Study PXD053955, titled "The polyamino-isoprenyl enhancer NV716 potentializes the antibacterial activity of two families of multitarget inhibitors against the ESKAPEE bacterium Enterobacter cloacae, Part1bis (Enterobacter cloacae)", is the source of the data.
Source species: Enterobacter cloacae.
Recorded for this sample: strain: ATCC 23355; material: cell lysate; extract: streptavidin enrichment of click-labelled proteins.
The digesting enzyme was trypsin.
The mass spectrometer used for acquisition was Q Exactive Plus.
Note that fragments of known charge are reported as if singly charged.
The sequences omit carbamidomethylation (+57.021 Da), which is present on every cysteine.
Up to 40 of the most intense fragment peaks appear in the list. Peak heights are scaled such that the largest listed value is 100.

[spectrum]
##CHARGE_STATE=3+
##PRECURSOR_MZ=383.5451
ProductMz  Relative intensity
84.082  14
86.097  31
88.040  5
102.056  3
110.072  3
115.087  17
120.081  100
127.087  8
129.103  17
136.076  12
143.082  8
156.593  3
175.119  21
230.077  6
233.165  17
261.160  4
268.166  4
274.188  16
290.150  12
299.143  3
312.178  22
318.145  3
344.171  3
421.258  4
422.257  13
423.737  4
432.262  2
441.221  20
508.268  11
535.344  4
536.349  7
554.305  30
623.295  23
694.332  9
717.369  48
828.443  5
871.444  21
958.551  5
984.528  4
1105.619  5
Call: FLK(carb)YLEHR, 0.80 or (carb)-FLKYLEHR, 0.10
The site of the modification is ambiguous.
Explained peaks, taking the likeliest candidate:
ion	m/z
y1	175.119
y2	312.178
y2^2+	156.593
y3	441.221
y4	554.305
y5	717.369
b2	261.160
b3	432.262
y6-NH3	871.444
y7-NH3	984.528
a2	233.165
L/I immonium	86.097
E immonium	102.056
H immonium	110.072
F immonium	120.081
Y immonium	136.076